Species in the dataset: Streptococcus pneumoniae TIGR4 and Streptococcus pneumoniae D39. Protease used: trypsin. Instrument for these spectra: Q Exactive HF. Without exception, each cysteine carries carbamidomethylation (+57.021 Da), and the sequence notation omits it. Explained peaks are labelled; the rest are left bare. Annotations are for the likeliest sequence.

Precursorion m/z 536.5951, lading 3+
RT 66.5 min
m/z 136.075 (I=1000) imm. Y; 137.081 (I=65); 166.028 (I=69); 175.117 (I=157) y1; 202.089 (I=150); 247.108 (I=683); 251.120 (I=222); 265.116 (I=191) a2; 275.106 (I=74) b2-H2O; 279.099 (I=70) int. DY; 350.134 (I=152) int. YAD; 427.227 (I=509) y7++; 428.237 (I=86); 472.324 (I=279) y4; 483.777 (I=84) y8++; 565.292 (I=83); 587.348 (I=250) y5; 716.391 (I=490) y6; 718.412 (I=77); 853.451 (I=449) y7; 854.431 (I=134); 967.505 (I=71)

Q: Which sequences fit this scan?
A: EYADYLHEDLAIR (99%)

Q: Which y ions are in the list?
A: y1, y4, y5, y6, y7 and y8.